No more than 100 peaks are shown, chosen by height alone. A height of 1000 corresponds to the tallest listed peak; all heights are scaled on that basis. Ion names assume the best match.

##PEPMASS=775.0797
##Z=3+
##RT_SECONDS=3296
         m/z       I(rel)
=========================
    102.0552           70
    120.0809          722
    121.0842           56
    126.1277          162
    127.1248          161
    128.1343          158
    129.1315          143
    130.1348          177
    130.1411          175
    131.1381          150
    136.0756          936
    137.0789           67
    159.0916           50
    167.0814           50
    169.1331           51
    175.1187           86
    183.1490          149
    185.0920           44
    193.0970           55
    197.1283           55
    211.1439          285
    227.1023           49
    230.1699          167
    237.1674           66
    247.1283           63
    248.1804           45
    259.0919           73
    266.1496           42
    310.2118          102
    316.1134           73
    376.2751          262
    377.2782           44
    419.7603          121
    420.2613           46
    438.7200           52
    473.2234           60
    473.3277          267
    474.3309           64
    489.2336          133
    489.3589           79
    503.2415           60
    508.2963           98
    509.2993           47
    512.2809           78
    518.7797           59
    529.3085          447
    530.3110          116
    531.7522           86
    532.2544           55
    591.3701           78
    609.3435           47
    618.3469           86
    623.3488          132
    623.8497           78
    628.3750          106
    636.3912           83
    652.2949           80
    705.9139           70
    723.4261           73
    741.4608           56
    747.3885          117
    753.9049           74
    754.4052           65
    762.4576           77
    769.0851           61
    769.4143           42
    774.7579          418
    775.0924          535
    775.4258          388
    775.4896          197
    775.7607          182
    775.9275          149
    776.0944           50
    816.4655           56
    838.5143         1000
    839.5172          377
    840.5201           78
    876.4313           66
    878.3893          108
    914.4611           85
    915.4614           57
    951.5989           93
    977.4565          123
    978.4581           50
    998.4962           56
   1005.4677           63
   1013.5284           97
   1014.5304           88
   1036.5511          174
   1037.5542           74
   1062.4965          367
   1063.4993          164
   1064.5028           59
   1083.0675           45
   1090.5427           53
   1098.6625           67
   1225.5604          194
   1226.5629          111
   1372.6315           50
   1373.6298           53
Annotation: y1 175.1187, y5 529.3085, y6 628.3750, y7 741.4608, y8 838.5143, y8^2 419.7603, y9 951.5989, y10 1098.6625, b3 618.3469, b4 747.3885, b5 876.4313, b6 1005.4677, b7 1062.4965, b8 1225.5604, b9 1372.6315, y5-17 512.2809, b7-64 998.4962, VP-28 internal 169.1331, LP-28 internal 183.1490, VP internal 197.1283, LP internal 211.1439, EE internal 259.0919, PLV internal 310.2118, EEG internal 316.1134, imm. E 102.0552, imm. F 120.0809, imm. Y 136.0756, whole tag 230.1699, tag reporter 126.1277, tag reporter 127.1248, tag reporter 128.1343, tag reporter 129.1315, tag reporter 130.1348, tag reporter 130.1411, tag reporter 131.1381, imm. F M+1 121.0842, imm. Y M+1 137.0789, y8^2 M+1 420.2613, y5 M+1 530.3110, y8 M+1 839.5172, y8 M+2 840.5201, b7 M+1 1063.4993, b7 M+2 1064.5028, b8 M+1 1226.5629, b9 M+1 1373.6298
Assignment: (tmt)-QM(ox)LEEEGYFLPLVPGSIR (confidence 0.99)
Intensity explained: 58% | Taxon: Oceanidesulfovibrio marinus | Observed mass: 2322.217 Da

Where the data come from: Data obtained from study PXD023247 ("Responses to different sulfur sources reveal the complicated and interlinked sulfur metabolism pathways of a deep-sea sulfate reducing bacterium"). Sample source (organism): Oceanidesulfovibrio marinus. Experimental condition: run type: fraction series; strain: CS1; material: cells. Proteins were cut into peptides with trypsin. Instrument used: Q Exactive Plus. Fragmentation used: HCD.